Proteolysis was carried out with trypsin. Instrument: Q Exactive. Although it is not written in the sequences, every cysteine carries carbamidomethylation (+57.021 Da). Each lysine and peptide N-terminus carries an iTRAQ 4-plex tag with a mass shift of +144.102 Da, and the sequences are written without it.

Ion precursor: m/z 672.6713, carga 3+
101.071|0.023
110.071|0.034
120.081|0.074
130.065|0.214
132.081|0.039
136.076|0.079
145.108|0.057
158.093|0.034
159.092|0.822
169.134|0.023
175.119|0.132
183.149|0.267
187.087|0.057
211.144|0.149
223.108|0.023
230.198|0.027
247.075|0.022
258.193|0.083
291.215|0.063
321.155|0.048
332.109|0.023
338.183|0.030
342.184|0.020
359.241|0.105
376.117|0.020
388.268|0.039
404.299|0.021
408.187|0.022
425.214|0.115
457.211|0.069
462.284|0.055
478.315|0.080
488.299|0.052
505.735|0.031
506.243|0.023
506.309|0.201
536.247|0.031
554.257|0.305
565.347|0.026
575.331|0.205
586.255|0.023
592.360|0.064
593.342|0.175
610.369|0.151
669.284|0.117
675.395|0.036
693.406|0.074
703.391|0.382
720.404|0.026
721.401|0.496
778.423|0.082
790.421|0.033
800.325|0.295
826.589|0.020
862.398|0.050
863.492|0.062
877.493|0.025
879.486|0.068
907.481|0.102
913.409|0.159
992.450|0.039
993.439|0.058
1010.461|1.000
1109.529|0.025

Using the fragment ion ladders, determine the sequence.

Precursor m/z 672.6713, charge 3+, neutral mass 2014.992 Da.

With water plus a proton (19.018) as the starting point, the y ladder from the C-terminus reads:
y1 175.119: +156.101 = R
y2 338.183: +163.064 = Y
y3 425.214: +87.031 = S
y4 554.257: +129.043 = E
y5 669.284: +115.027 = D
y6 800.325: +131.041 = M
y7 913.409: +113.084 = L/I
y8 1010.461: +97.052 = P
y9 1109.529: +99.068 = V
How far from the last y ion to MH+? 906.47 = a gap that this step does not resolve

Reading from the N-terminal end, the b series starts at a proton (1.007):
b1 258.193: +257.186 = L/I with the terminal +144.10
b2 359.241: +101.048 = T
b3 506.309: +147.068 = F
b4 593.342: +87.033 = S
b5 721.401: +128.059 = Q
b6 907.481: +186.080 = W

For the matched peptide, ITFSQWVPLMDESYR, the calculated mass is 2014.994 Da. The steps do not tell L from I, so the letters chosen there are not shown by the ladders.

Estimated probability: 99%
Fragment annotation: Q immonium (101.071), F immonium (120.081), Y immonium (136.076), tag ion (145.108), y1-NH3 (158.093), W immonium (159.092), y1 (175.119), PL-CO internal (183.149), PL internal (211.144), a1 (230.198), MD internal (247.075), b1 (258.193), y2-NH3 (321.155), DES internal (332.109), y2 (338.183), PLM internal (342.184), b2 (359.241), MDE internal (376.117), y3-NH3 (408.187), y3 (425.214), y7 2+ (457.211), a3 (478.315), b3-H2O (488.299), y8 2+ (505.735), b3 (506.309), y4-H2O (536.247), y4 (554.257), a4 (565.347), b4-H2O (575.331), PLMDE internal (586.255), b4 (593.342), y5 (669.284), a5 (693.406), b5-H2O (703.391), b5 (721.401), y6 (800.325), a6 (879.486), b6 (907.481), y7 (913.409), y8-H2O (992.450), y8-NH3 (993.439), y8 (1010.461), y9 (1109.529)